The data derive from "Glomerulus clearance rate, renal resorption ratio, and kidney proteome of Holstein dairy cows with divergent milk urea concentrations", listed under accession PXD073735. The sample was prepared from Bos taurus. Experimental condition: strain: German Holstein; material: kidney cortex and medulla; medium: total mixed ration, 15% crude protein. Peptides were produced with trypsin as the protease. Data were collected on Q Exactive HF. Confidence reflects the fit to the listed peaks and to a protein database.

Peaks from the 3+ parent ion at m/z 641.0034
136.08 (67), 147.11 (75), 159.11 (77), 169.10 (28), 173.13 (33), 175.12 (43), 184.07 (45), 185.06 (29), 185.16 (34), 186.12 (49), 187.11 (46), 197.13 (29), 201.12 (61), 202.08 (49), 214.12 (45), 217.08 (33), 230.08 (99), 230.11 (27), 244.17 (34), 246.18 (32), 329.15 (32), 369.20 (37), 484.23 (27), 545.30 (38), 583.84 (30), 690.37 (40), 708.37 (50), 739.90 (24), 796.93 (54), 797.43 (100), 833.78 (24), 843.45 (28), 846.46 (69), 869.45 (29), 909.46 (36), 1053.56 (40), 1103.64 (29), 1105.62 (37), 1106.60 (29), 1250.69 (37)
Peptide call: NDVNVEFSEKELSALVK (99%)
PTMs: none
Precursor error: +2.3 ppm
Share of listed intensity explained: 37%
Backbone bonds with an ion: 8 of 16
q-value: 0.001
Neutral mass: 1919.988 Da
Ions assigned:
y1	147.11
a2	202.08
b2	230.08
y2	246.18
b3	329.15
y12^2	690.37
y13^2	739.90
y14^2	796.93
y14^2 M+1	797.43
y15^2	846.46
y10	1103.64
y11	1250.69